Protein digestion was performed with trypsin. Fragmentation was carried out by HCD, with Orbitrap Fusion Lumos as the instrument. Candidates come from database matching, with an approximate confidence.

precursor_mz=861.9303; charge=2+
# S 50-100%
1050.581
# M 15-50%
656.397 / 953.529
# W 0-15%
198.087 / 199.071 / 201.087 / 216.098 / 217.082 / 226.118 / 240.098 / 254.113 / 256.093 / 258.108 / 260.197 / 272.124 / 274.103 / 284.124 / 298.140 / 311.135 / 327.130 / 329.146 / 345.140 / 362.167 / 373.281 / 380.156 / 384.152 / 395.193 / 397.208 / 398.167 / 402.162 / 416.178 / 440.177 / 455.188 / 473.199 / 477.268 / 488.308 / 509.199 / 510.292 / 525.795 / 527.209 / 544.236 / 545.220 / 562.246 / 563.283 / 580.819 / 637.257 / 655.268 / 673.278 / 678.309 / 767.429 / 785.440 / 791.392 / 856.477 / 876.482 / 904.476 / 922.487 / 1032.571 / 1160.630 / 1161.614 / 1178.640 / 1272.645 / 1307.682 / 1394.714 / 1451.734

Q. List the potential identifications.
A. EAAGSEQPPAEPADLLK
Chance of being right: 0.99

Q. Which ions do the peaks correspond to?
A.
198.087 internal AGS-18
199.071 internal SE-18
201.087 b2
216.098 internal AGS
217.082 internal SE
226.118 internal QP
240.098 internal EQ-18
254.113 b3-18
256.093 internal GSE-18
258.108 internal EQ
260.197 y2
272.124 b3
274.103 internal GSE
284.124 internal PAD
298.140 internal PAE
311.135 b4-18
327.130 internal SEQ-18
329.146 b4
345.140 internal SEQ
373.281 y3
395.193 internal PPAE
397.208 internal PADL
398.167 b5-18
402.162 internal GSEQ
416.178 b5
477.268 y9^2
488.308 y4
510.292 internal PADLL
525.795 y10^2
527.209 b6-18
545.220 b6
563.283 internal PPAEPA
580.819 y11-18^2
655.268 b7-18
656.397 y6
673.278 b7
767.429 y7-18
785.440 y7
856.477 y8
953.529 y9
1032.571 y10-18
1050.581 y10
1160.630 y11-18
1161.614 y11-17
1178.640 y11
1307.682 y12
1394.714 y13
1451.734 y14

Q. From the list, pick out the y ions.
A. y2, y3, y4, y6, y7, y8, y9, y10, y11, y12, y13 and y14.

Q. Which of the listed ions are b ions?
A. b2, b3, b4, b5, b6 and b7.

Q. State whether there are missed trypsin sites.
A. Zero.

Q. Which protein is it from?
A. Vacuolar ATP synthase subunit d-like protein (CTHT_0033890, G0S621, Chaetomium thermophilum), residues 154 to 170.